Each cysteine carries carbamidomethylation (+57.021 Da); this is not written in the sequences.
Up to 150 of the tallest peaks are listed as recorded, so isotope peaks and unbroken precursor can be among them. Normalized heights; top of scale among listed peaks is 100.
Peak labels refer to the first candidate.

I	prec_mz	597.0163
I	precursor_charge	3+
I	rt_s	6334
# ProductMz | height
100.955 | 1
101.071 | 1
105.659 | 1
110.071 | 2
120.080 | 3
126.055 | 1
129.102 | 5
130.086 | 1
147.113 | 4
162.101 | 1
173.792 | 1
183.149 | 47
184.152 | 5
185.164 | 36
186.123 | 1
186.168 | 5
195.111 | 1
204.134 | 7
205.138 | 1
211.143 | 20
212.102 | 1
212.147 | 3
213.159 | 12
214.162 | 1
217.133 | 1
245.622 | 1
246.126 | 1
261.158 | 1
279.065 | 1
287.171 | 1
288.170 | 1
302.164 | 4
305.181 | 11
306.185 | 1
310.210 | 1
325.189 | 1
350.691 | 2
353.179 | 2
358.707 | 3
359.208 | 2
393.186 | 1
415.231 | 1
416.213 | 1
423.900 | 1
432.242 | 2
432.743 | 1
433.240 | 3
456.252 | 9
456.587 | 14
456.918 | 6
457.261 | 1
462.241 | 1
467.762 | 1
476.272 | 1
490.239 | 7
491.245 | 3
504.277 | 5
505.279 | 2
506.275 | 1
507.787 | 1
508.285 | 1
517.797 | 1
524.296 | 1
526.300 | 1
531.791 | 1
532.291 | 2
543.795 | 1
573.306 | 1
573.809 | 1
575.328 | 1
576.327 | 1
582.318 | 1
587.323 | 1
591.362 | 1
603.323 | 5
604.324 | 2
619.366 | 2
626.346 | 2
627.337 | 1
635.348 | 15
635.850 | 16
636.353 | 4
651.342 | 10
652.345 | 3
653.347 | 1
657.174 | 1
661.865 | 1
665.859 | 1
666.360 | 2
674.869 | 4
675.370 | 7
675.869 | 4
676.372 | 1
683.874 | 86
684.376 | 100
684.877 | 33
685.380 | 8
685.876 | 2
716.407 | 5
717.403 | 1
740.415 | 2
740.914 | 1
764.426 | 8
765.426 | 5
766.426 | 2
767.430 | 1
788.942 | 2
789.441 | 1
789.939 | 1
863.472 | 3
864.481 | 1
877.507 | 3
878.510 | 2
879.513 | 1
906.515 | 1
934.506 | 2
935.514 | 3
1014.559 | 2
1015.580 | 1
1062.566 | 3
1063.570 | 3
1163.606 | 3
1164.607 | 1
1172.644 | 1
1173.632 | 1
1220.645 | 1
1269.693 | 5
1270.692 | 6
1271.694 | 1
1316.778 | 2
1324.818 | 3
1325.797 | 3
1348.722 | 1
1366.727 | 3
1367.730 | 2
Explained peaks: 147.113 y1; 204.134 y2; 305.181 y3; 433.240 y4; 504.277 y5; 651.342 y6; 764.426 y7; 877.507 y8; 1014.559 y9; 507.787 y9 2+; 1172.644 y11; 1269.693 y12; 635.348 y12 2+; 1366.727 y13; 683.874 y13 2+; 740.415 y14 2+; 788.942 y15 2+; 526.300 y15 3+; 213.159 b2; 310.210 b3; 129.102 y1-H2O; 130.086 y1-NH3; 186.123 y2-H2O; 287.171 y3-H2O; 415.231 y4-H2O; 416.213 y4-NH3; 626.346 y12-H2O 2+; 1348.722 y13-H2O; 674.869 y13-H2O 2+; 675.370 y13-NH3 2+; 185.164 a2; 183.149 internal-IP-CO; 195.111 internal-PP; 211.143 internal-IP; 261.158 internal-LF; 353.179 internal-PPGT; 393.186 internal-PGTH; 490.239 internal-PPGTH; 603.323 internal-PPGTHL; 101.071 immonium Q; 110.071 immonium H; 120.080 immonium F; 184.152 internal-IP-CO M+1; 186.168 a2 M+1; 205.138 y2 M+1; 212.147 internal-IP M+1; 214.162 b2 M+1; 306.185 y3 M+1; 491.245 internal-PPGTH M+1; 505.279 y5 M+1; 508.285 y9 2+ M+1; 604.324 internal-PPGTHL M+1; 635.850 y12 2+ M+1; 636.353 y12 2+ M+2; 652.345 y6 M+1; 653.347 y6 M+2; 675.869 y13-NH3 2+ M+1; 676.372 y13-NH3 2+ M+2; 684.376 y13 2+ M+1; 684.877 y13 2+ M+2; 685.380 y13 2+ M+3; 740.914 y14 2+ M+1; 765.426 y7 M+1; 766.426 y7 M+2; 767.430 y7 M+3; 789.441 y15 2+ M+1; 789.939 y15 2+ M+2; 878.510 y8 M+1; 879.513 y8 M+2; 1270.692 y12 M+1; 1271.694 y12 M+2; 1367.730 y13 M+1
Putative peptide: VIPLPPGTHLLFAQTGK
Posterior probability: 99%
Other candidates: nothing close
Modified residues: none
Calculated monoisotopic mass: 1788.0298 Da
Error: -1.5 ppm
Taxon: Homo sapiens
Precursor neutral mass: 1788.027 Da
Residues whose order the peaks leave open: V1-I2, G7-T8

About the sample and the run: Organism of origin: Homo sapiens. Conditions of this sample: material: cultured cells; method: SILAC triplex (light, medium, heavy), Q Exactive HCD DDA; mixed cell types: embryonic stem cells, embryonic stem cell-derived MSC, bone marrow-derived MSC; extract: chromatin-bound protein fraction; fraction: 12. Fragmentation technique: HCD.